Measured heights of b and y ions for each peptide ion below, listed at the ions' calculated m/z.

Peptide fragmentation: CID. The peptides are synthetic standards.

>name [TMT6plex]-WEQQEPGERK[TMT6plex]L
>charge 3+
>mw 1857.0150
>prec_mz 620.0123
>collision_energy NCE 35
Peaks
• peak 323.234 / 0.08 = y3²⁺
• peak 387.755 / 0.01 = y4²⁺
• peak 416.250 / 0.05 = b1
• peak 464.793 / 1.00 = y6²⁺
• peak 489.360 / 0.05 = y2
• peak 529.314 / 0.02 = y7²⁺
• peak 545.292 / 0.10 = b2
• peak 593.343 / 0.02 = y8²⁺
• peak 657.372 / 0.11 = y9²⁺
• peak 673.351 / 0.04 = b3
• peak 685.339 / 0.03 = b9²⁺
• peak 721.894 / 0.09 = y10²⁺
• peak 774.503 / 0.02 = y4
• peak 801.409 / 0.07 = b4
• peak 928.578 / 0.03 = y6
• peak 930.452 / 0.46 = b5
• peak 1213.569 / 0.02 = b8

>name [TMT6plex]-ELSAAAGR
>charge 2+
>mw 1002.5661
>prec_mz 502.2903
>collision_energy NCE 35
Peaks
• peak 175.119 / 0.20 = y1
• peak 232.140 / 0.04 = y2
• peak 303.178 / 0.05 = y3
• peak 323.188 / 0.01 = y7²⁺
• peak 359.213 / 0.53 = b1
• peak 374.215 / 0.10 = y4
• peak 445.252 / 0.21 = y5
• peak 472.297 / 0.35 = b2
• peak 532.284 / 0.43 = y6
• peak 559.329 / 0.24 = b3
• peak 630.366 / 0.61 = b4
• peak 645.368 / 0.88 = y7
• peak 701.403 / 1.00 = b5
• peak 772.440 / 0.70 = b6
• peak 829.462 / 0.53 = b7

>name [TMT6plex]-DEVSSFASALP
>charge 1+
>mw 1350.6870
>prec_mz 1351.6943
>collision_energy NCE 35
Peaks
• peak 474.240 / 0.01 = b2
• peak 573.308 / 0.02 = b3
• peak 660.340 / 0.02 = b4
• peak 747.372 / 0.02 = b5
• peak 894.441 / 0.07 = b6
• peak 965.478 / 0.10 = b7
• peak 1052.510 / 0.10 = b8
• peak 1123.547 / 0.31 = b9
• peak 1236.631 / 1.00 = b10

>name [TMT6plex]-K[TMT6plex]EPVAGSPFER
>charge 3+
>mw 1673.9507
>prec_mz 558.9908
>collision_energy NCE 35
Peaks
• peak 175.119 / 0.12 = y1
• peak 294.218 / 0.12 = b1²⁺
• peak 346.672 / 0.01 = y6²⁺
• peak 358.739 / 1.00 = b2²⁺
• peak 407.265 / 0.16 = b3²⁺
• peak 431.725 / 0.02 = y8²⁺
• peak 451.230 / 0.01 = y3
• peak 456.800 / 0.50 = b4²⁺
• peak 480.251 / 0.02 = y9²⁺
• peak 492.318 / 0.24 = b5²⁺
• peak 520.829 / 0.27 = b6²⁺
• peak 544.772 / 0.05 = y10²⁺
• peak 548.283 / 0.08 = y4
• peak 564.345 / 0.18 = b7²⁺
• peak 587.428 / 0.05 = b1
• peak 612.871 / 0.02 = b8²⁺
• peak 635.315 / 0.03 = y5
• peak 686.405 / 0.26 = b9²⁺
• peak 692.336 / 0.17 = y6
• peak 716.471 / 0.09 = b2
• peak 750.927 / 0.52 = b10²⁺
• peak 763.373 / 0.30 = y7
• peak 862.442 / 0.04 = y8
• peak 912.592 / 0.02 = b4
• peak 959.495 / 0.50 = y9
• peak 983.629 / 0.01 = b5
• peak 1040.651 / 0.01 = b6
• peak 1088.537 / 0.03 = y10
• peak 1127.682 / 0.04 = b7

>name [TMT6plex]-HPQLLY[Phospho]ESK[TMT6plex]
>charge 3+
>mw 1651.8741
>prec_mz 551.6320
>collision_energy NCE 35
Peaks
• peak 296.679 / 0.28 = y3²⁺
• peak 353.216 / 0.73 = b4²⁺
• peak 367.229 / 0.33 = b1
• peak 376.276 / 0.37 = y1
• peak 409.758 / 0.38 = b5²⁺
• peak 418.194 / 0.03 = y4²⁺
• peak 463.308 / 0.35 = y2
• peak 464.282 / 0.09 = b2
• peak 474.736 / 0.31 = y5²⁺
• peak 531.278 / 1.00 = y6²⁺
• peak 592.350 / 0.42 = y3
• peak 595.794 / 0.36 = b7²⁺
• peak 639.310 / 0.11 = b8²⁺
• peak 643.833 / 0.57 = y8²⁺
• peak 705.424 / 0.19 = b4
• peak 818.509 / 0.07 = b5
• peak 835.380 / 0.42 = y4
• peak 948.464 / 0.10 = y5
• peak 1061.548 / 0.02 = y6

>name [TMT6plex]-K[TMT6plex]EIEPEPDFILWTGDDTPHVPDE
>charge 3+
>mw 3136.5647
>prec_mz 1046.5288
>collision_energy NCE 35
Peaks
• peak 358.739 / 0.03 = b2²⁺
• peak 360.140 / 0.06 = y3
• peak 415.281 / 0.03 = b3²⁺
• peak 455.201 / 0.02 = y8²⁺
• peak 459.209 / 0.03 = y4
• peak 479.802 / 0.11 = b4²⁺
• peak 528.329 / 0.02 = b5²⁺
• peak 587.428 / 0.05 = b1
• peak 592.850 / 0.25 = b6²⁺
• peak 596.267 / 0.05 = y5
• peak 641.376 / 0.02 = b7²⁺
• peak 693.320 / 0.06 = y6
• peak 698.890 / 0.62 = b8²⁺
• peak 716.471 / 0.05 = b2
• peak 772.424 / 0.46 = b9²⁺
• peak 794.368 / 0.08 = y7
• peak 829.555 / 0.76 = b3
• peak 871.407 / 0.02 = y15²⁺
• peak 885.508 / 1.00 = b11²⁺
• peak 909.395 / 0.10 = y8
• peak 928.921 / 0.03 = y16²⁺
• peak 958.597 / 0.25 = b4
• peak 977.447 / 0.10 = y17²⁺
• peak 978.548 / 0.32 = b12²⁺
• peak 1024.422 / 0.11 = y9
• peak 1029.072 / 0.25 = b13²⁺
• peak 1081.443 / 0.19 = y10
• peak 1090.495 / 0.05 = y19²⁺
• peak 1115.096 / 0.14 = b15²⁺
• peak 1155.016 / 0.02 = y20²⁺
• peak 1172.609 / 0.33 = b16²⁺
• peak 1182.491 / 0.24 = y11
• peak 1184.693 / 0.22 = b6
• peak 1223.133 / 0.27 = b17²⁺
• peak 1271.660 / 0.03 = b18²⁺
• peak 1340.189 / 0.11 = b19²⁺
• peak 1368.570 / 0.25 = y12
• peak 1389.723 / 0.16 = b20²⁺
• peak 1396.772 / 0.05 = b8
• peak 1481.654 / 0.14 = y13
• peak 1543.841 / 0.03 = b9
• peak 1594.738 / 0.03 = y14
• peak 1656.925 / 0.02 = b10
• peak 1741.807 / 0.03 = y15
• peak 1770.009 / 0.03 = b11
• peak 1953.886 / 0.03 = y17

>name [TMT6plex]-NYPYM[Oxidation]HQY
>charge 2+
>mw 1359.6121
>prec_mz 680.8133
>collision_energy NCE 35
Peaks
• peak 310.140 / 0.03 = y2
• peak 344.213 / 0.03 = b1
• peak 447.199 / 0.09 = y3
• peak 507.276 / 0.10 = b2
• peak 526.247 / 0.15 = b6²⁺
• peak 590.276 / 1.00 = b7²⁺
• peak 594.234 / 0.02 = y4
• peak 767.393 / 0.07 = b4
• peak 854.350 / 0.05 = y6
• peak 914.428 / 0.17 = b5
• peak 1017.413 / 0.01 = y7
• peak 1051.487 / 0.15 = b6

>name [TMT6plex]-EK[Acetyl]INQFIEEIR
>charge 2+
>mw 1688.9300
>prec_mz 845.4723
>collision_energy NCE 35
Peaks
• peak 288.203 / 0.28 = y2
• peak 359.213 / 0.49 = b1
• peak 417.246 / 0.39 = y3
• peak 442.756 / 0.16 = b5²⁺
• peak 516.290 / 0.61 = b6²⁺
• peak 524.775 / 0.06 = y8²⁺
• peak 529.318 / 1.00 = b2
• peak 546.288 / 0.40 = y4
• peak 572.832 / 0.07 = b7²⁺
• peak 581.317 / 0.01 = y9²⁺
• peak 637.353 / 0.03 = b8²⁺
• peak 642.402 / 0.69 = b3
• peak 659.372 / 0.45 = y5
• peak 701.874 / 0.02 = b9²⁺
• peak 756.445 / 0.39 = b4
• peak 758.416 / 0.09 = b10²⁺
• peak 806.441 / 0.47 = y6
• peak 884.504 / 0.66 = b5
• peak 934.499 / 0.16 = y7
• peak 1031.572 / 0.51 = b6
• peak 1048.542 / 0.66 = y8
• peak 1144.656 / 0.44 = b7
• peak 1161.626 / 0.10 = y9
• peak 1273.699 / 0.27 = b8
• peak 1331.732 / 0.11 = y10
• peak 1402.742 / 0.19 = b9
• peak 1515.826 / 0.07 = b10